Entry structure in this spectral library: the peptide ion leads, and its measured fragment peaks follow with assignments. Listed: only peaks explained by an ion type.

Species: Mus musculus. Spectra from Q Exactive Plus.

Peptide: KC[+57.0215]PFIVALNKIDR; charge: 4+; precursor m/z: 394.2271
    (120.081 | 88) F immonium
    (143.118 | 27) internal VA-CO
    (157.133 | 46) internal AL-CO
    (171.112 | 25) internal VA
    (175.118 | 59) y1
    (185.128 | 14) internal AL
    (245.128 | 23) internal PF
    (289.132 | 12) b2
    (290.144 | 16) y2
    (323.186 | 32) y5^2+
    (379.728 | 42) y6^2+
    (403.227 | 36) y3
    (405.158 | 32) internal C[+57.0215]PF
    (415.246 | 100) y7^2+
    (464.781 | 66) y8^2+
    (516.227 | 39) b4-NH3
    (531.324 | 36) y4
    (533.252 | 46) b4
    (629.314 | 21) b5-NH3
    (645.367 | 76) y5
    (758.444 | 34) y6
    (829.491 | 20) y7
Certainty: 99%

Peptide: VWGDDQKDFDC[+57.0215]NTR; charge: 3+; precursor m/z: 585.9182
    (159.091 | 39) W immonium
    (173.055 | 6) internal GD
    (175.118 | 12) y1
    (244.090 | 11) internal DQ
    (258.159 | 58) a2
    (276.166 | 6) y2
    (286.154 | 26) b2
    (288.082 | 10) internal GDD
    (390.207 | 7) y3
    (416.140 | 8) internal GDDQ
    (474.158 | 6) internal WGDD
    (528.231 | 15) y8^2+
    (550.239 | 45) y4
    (583.255 | 16) y9-H2O^2+
    (583.749 | 25) y9-NH3^2+
    (592.259 | 15) y9^2+
    (649.773 | 18) y10^2+
    (665.265 | 28) y5
    (707.289 | 9) y11^2+
    (726.792 | 10) y12-H2O^2+
    (727.287 | 14) y12-NH3^2+
    (735.797 | 100) y12^2+
    (812.332 | 44) y6
    (820.325 | 13) y13-NH3^2+
    (828.836 | 54) y13^2+
    (927.359 | 91) y7
    (1055.454 | 30) y8
Certainty: 99%

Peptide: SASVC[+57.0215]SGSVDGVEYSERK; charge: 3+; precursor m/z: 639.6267
    (133.043 | 24) C(cam) immonium
    (136.075 | 18) Y immonium
    (147.112 | 17) y1
    (159.076 | 61) b2
    (159.112 | 64) internal SV-CO
    (187.107 | 21) internal SV
    (228.097 | 61) b3-H2O
    (246.107 | 40) b3
    (248.069 | 16) internal C[+57.0215]S
    (327.165 | 22) b4-H2O
    (392.121 | 12) internal C[+57.0215]SGS
    (519.289 | 21) y4
    (663.319 | 27) y12^2+
    (682.349 | 31) y5
    (706.834 | 60) y13^2+
    (777.847 | 14) y14-H2O^2+
    (778.346 | 25) y14-H2O^2+ M+1
    (786.850 | 100) y14^2+
    (811.392 | 54) y6
    (836.386 | 14) y15^2+
    (879.900 | 26) y16^2+
    (967.480 | 46) y8
    (1082.509 | 55) y9
    (1181.581 | 17) y10
    (1325.635 | 21) y12
Certainty: 99%

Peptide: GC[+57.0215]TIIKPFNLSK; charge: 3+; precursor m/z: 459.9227
    (120.080 | 11) F immonium
    (129.102 | 100) y1-H2O
    (130.086 | 8) y1-NH3
    (147.112 | 11) y1
    (187.143 | 51) internal TI-CO
    (190.064 | 14) a2
    (197.128 | 6) internal TI-H2O
    (199.180 | 10) internal II-CO
    (215.138 | 25) internal TI
    (218.058 | 23) b2
    (227.174 | 4) internal II
    (234.144 | 13) y2
    (242.185 | 16) internal IK
    (301.095 | 4) b3-H2O
    (319.105 | 4) b3
    (353.199 | 7) y6^2+
    (359.170 | 11) internal PFN
    (417.246 | 12) y7^2+
    (472.252 | 8) internal PFNL
    (473.788 | 7) y8^2+
    (530.330 | 8) y9^2+
    (580.853 | 17) y10^2+
    (608.338 | 5) y5
    (687.378 | 7) y6-H2O
    (705.390 | 78) y6
    (833.487 | 21) y7
    (946.568 | 16) y8
Certainty: 99%

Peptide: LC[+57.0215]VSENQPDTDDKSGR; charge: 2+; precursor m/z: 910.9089
    (175.119 | 14) y1
    (232.140 | 6) y2
    (246.127 | 7) a2
    (274.121 | 46) b2
    (319.171 | 11) y3
    (373.189 | 14) b3
    (447.267 | 16) y4
    (460.223 | 5) b4
    (562.294 | 13) y5
    (571.250 | 5) b5-H2O
    (703.308 | 5) b6
    (724.814 | 12) y13^2+
    (774.346 | 10) y14^2+
    (778.366 | 16) y7
    (814.330 | 5) b7-NH3
    (831.366 | 12) b7
    (854.356 | 9) y15^2+
    (893.394 | 14) y8
    (902.391 | 16) p-NH3^2+
    (990.446 | 100) y9
    (1101.483 | 7) y10-NH3
    (1118.506 | 11) y10
    (1232.548 | 25) y11
    (1361.583 | 13) y12
    (1431.598 | 6) y13-NH3
    (1448.620 | 32) y13
    (1547.685 | 16) y14
Certainty: 99%